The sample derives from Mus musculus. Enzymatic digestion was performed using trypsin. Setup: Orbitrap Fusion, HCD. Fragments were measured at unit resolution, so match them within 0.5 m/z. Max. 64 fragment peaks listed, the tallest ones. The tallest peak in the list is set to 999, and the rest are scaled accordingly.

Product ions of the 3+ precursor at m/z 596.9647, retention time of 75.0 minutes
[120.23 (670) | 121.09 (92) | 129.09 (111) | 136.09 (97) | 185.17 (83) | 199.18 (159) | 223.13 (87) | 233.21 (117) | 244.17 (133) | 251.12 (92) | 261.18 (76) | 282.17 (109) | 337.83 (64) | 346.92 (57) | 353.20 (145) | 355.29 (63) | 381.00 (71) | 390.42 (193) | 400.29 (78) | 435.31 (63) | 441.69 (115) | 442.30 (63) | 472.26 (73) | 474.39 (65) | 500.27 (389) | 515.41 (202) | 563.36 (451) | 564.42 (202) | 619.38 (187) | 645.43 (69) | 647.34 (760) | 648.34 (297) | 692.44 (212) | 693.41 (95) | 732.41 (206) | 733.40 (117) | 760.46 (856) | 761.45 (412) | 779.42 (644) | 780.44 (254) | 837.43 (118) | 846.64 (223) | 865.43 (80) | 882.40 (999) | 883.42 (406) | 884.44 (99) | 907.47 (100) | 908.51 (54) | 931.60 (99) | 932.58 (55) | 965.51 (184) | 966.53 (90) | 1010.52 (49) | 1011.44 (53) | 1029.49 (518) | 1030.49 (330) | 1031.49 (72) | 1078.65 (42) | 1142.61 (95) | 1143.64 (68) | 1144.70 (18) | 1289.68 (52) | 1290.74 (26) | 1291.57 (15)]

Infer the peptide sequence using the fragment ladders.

The precursor appears at m/z 596.9647 with charge 3+; its neutral mass is 1787.872 Da.

Here is the y series, read from the C-terminus and starting from water plus a proton (19.018):
y2 244.17: +225.15 = maybe K/Q + P; order not shown
y3 400.29: +156.12 = R
y4 563.36: +163.07 = Y
y5 692.44: +129.08 = E
y6 779.42: +86.98 = S
y7 882.40: +102.98 = C
y8 1029.49: +147.09 = F
y9 1142.61: +113.12 = L/I
y10 1289.68: +147.07 = F
Subtracting the last y ion from MH+: 499.20 = a gap of unknown composition

b ions: N-terminus first, starting mass one proton (1.007):
b ion 282.17: +281.16 = a gap of unknown composition
b ion 353.20: +71.03 = A
b ion 500.27: +147.07 = F
b ion 647.34: +147.07 = F
b ion 760.46: +113.12 = L/I
b ion 907.47: +147.01 = F
b ion 1010.52: +103.05 = C

So far the sequence reads [gap 281.16]AFFLFCSEYR[gap 225.15], with masses in place of the unread parts. I and L are not distinguished.

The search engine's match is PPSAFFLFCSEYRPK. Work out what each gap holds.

PPS weighs 281.138, for the gap of 281.16.
PK weighs 225.148, for the gap of 225.15.
Peptide mass: 1787.871 Da (calculated).

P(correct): 99%
Marked peaks:
* 244.17 = y2
* 400.29 = y3
* 563.36 = y4
* 692.44 = y5
* 346.92 = y5^2+
* 779.42 = y6
* 390.42 = y6^2+
* 882.40 = y7
* 441.69 = y7^2+
* 1029.49 = y8
* 515.41 = y8^2+
* 1142.61 = y9
* 1289.68 = y10
* 645.43 = y10^2+
* 846.64 = y14^2+
* 282.17 = b3
* 353.20 = b4
* 500.27 = b5
* 647.34 = b6
* 760.46 = b7
* 381.00 = b7^2+
* 907.47 = b8
* 1010.52 = b9
* 129.09 = y1-H2O
* 865.43 = y7-NH3
* 1011.44 = y8-H2O
* 837.43 = y14-H2O^2+
* 472.26 = a5
* 619.38 = a6
* 120.23 = imm(F)
* 136.09 = imm(Y)
* 564.42 = y4 13C
* 648.34 = b6 13C
* 693.41 = y5 13C
* 761.45 = b7 13C
* 780.44 = y6 13C
* 883.42 = y7 13C
* 908.51 = b8 13C
* 1030.49 = y8 13C
* 1143.64 = y9 13C
* 1290.74 = y10 13C